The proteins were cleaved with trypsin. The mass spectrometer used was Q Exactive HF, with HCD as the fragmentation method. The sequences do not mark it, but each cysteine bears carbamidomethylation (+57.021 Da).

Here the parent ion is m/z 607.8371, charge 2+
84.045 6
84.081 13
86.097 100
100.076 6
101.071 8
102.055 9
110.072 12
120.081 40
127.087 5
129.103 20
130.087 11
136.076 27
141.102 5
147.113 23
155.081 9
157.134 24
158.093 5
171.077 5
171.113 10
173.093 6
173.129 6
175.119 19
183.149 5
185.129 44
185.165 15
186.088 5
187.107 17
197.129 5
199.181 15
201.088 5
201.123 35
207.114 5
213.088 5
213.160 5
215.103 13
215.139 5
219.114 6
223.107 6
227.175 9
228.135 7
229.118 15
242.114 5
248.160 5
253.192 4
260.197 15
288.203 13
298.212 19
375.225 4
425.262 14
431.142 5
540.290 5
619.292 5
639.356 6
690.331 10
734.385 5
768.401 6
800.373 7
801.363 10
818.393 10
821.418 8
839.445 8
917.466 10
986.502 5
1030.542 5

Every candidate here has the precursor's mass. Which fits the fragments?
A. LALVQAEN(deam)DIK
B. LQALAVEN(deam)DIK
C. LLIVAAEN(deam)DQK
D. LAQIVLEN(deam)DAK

A, sequence LALVQAEN(deam)DIK.

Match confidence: 0.98
Fragment ions:
84.045 Imm-E-H2O
84.081 Imm-K-NH3
86.097 Imm-L/I
101.071 Imm-Q
102.055 Imm-E
129.103 y1-H2O
130.087 y1-NH3
147.113 y1
157.134 a2
185.129 b2
260.197 y2
298.212 b3
375.225 y3
431.142 int(AEN(deam)D)
619.292 y5
690.331 y6
800.373 y7-H2O
801.363 y7-NH3
818.393 y7
917.466 y8
1030.542 y9